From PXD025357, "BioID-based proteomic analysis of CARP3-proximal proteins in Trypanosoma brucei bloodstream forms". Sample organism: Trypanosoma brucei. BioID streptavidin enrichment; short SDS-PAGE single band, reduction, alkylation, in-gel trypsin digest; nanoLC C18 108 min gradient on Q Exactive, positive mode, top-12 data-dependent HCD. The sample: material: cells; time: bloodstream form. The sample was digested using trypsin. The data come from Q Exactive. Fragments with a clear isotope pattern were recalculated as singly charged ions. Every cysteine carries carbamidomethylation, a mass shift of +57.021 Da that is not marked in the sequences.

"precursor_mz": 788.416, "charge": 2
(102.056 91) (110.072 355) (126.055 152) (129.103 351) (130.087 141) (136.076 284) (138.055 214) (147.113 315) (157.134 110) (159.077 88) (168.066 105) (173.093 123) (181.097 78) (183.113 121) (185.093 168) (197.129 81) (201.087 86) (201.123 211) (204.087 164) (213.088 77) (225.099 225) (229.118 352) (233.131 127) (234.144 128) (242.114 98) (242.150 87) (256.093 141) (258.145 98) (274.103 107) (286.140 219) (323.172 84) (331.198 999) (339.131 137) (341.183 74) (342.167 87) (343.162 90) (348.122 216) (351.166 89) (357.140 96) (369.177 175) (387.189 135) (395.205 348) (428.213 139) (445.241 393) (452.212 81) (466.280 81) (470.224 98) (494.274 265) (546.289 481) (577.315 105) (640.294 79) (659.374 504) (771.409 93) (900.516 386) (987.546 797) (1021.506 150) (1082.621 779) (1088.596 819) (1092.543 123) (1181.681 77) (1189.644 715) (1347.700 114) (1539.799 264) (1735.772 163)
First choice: LDGTTTSLQLTNPSK
ID confidence: high, 99%
Matched intensity: 59%; Bond coverage: 12 of 14; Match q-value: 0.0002; Organism: Trypanosoma brucei; Precursor neutral mass: 1574.817 Da; Stretches of unproven order: L1-D2, L8-Q9
Explained peaks: 129.103 = y1-H2O; 130.087 = y1-NH3; 147.113 = y1; 159.077 = internal GT; 185.093 = internal PS; 201.123 = a2; 229.118 = b2; 234.144 = y2; 242.150 = internal LQ; 256.093 = internal DGT-H2O; 258.145 = a3; 274.103 = internal DGT; 286.140 = b3; 331.198 = y3; 369.177 = b4-H2O; 387.189 = b4; 428.213 = y4-NH3; 445.241 = y4; 470.224 = b5-H2O; 494.274 = y9^2; 546.289 = y5; 659.374 = y6; 900.516 = y8; 987.546 = y9; 1088.596 = y10; 1189.644 = y11